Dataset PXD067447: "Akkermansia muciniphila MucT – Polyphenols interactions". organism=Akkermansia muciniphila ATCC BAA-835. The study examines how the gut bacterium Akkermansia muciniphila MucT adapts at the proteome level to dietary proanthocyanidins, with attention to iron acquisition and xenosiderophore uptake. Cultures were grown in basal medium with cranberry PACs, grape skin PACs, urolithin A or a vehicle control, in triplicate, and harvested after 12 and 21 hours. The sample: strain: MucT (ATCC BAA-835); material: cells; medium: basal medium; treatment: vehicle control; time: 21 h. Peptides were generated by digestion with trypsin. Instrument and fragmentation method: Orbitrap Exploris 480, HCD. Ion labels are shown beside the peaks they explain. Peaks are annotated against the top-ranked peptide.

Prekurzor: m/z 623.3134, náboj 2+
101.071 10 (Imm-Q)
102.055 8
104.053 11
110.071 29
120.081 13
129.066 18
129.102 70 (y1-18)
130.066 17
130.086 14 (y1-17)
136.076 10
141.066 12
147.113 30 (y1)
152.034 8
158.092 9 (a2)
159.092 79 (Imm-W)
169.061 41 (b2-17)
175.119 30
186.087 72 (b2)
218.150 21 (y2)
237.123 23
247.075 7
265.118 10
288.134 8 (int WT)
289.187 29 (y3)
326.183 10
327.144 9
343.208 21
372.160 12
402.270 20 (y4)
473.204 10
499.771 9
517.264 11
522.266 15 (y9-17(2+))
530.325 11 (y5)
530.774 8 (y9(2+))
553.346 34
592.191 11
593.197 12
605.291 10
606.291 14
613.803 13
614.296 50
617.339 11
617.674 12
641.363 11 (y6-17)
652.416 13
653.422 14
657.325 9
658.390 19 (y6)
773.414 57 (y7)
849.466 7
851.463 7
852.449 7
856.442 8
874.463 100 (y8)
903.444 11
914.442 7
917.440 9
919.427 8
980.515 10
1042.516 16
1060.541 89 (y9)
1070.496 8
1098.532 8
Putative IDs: {"GQWTDQQLAAK": "high"}
Formula: C54H84N16O18; Calculated monoisotopic mass: 1244.6149 Da; Precursor error: -2.2 ppm; Bond coverage: 9 of 10; Observed mass: 1244.612 Da; Order taken from the database: G1-Q2